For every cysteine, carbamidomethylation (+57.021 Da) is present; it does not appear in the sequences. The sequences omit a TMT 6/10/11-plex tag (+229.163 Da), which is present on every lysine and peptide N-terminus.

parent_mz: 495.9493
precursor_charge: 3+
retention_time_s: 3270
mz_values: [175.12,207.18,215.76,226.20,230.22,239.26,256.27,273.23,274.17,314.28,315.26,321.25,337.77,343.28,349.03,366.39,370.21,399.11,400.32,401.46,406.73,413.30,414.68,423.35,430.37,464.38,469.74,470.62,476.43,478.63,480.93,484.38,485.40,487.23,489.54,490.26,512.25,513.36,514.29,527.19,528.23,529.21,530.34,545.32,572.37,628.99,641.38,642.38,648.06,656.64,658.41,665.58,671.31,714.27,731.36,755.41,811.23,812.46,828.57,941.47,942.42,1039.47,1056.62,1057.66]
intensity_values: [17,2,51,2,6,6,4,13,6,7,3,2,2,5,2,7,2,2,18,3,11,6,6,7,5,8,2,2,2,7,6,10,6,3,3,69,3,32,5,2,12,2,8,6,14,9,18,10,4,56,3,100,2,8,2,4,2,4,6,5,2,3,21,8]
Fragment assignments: precursor-H2O^3 at 490.26, b10^2 at 656.64, y3^2 at 215.76, b3 at 513.36, b8 at 1056.62, b4 at 641.38, b2 at 400.32, y1 at 175.12, y10^2 at 572.37, y4^2 at 273.23, y4-NH3 at 528.23, b6^2 at 406.73, b4+i at 642.38, b8+i at 1057.66, y6^2 at 366.39, y7^2 at 423.35, y4 at 545.32, y3-NH3 at 413.30, b3+i at 514.29, b7 at 941.47, b1 at 343.28, y3 at 430.37, b5 at 755.41, b6 at 812.46, b2+i at 401.46, y8^2 at 487.23, y4-NH3+i at 529.21, y6 at 731.36, b7+i at 942.42, y5^2 at 337.77
Proposed peptide: LGLQNGEDVRR (very strong)
Explained intensity: 63%
Bond coverage: 9 of 10
Residues the ladder does not order: V9-R10

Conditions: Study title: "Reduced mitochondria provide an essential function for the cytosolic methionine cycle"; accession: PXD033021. The specimen is from Paratrimastix pyriformis. Sample conditions: material: cells; tmt channels: differential centrifugation subcellular fractions (LOPIT). Digest: trypsin. The peptide ions were fragmented by CID; the mass spectrometer was Orbitrap Fusion. MS2 resolution: low (0.5 m/z tolerance).